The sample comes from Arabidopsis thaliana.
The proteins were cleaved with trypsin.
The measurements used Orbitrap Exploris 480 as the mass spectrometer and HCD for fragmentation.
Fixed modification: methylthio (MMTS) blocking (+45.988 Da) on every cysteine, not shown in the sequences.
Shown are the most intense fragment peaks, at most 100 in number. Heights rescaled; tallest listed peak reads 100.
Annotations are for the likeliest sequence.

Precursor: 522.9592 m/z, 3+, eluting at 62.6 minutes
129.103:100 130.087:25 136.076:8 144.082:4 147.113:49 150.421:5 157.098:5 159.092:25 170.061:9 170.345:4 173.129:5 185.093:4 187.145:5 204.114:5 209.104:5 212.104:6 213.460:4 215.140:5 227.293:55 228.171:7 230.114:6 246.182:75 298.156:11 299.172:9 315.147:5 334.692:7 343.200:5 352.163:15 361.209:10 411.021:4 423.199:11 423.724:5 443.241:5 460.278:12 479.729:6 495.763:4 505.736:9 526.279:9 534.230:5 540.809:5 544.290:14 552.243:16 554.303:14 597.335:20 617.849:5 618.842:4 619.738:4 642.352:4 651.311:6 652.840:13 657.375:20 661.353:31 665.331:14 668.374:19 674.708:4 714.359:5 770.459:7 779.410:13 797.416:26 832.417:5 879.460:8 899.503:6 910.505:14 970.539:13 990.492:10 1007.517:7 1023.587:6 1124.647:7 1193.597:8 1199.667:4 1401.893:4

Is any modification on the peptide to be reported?
No, none.

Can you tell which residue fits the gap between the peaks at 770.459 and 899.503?
That is a gap of 129.044, so it matches glutamate (E) (residue mass 129.043).

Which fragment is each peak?
129.103 y1-H2O | 130.087 y1-NH3 | 147.113 y1 | 159.092 imm(W) | 187.145 int. TL-CO | 209.104 int. AH | 212.104 int. QT-H2O | 215.140 int. TL | 228.171 y2-H2O | 230.114 int. QT | 246.182 y2 | 298.156 b2-NH3 | 299.172 y5^2 | 315.147 int. WQ | 334.692 y6^2 | 343.200 y3-H2O | 352.163 int. HVD | 361.209 y3 | 423.199 int. AHVD | 443.241 b3 | 460.278 y4 | 526.279 b4-H2O | 544.290 b4 | 554.303 b9^2 | 597.335 y5 | 617.849 y11-H2O^2 | 652.840 b11-NH3^2 | 657.375 b5 | 661.353 b11^2 | 668.374 y6 | 770.459 b6 | 779.410 y7-H2O | 797.416 y7 | 899.503 b7 | 910.505 y8 | 970.539 b8 | 1023.587 y9 | 1124.647 y10

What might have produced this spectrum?
KWQTLIEAHVDVK
Chance of being right: 99%
Alternative assignments: none in contention

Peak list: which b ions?
b3, b4, b5, b6, b7, b8, b9 and b11.

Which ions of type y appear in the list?
y1, y2, y3, y4, y5, y6, y7, y8, y9 and y10.

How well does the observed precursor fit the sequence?
The m/z should be 522.9595 in theory, so the error is -0.5 ppm.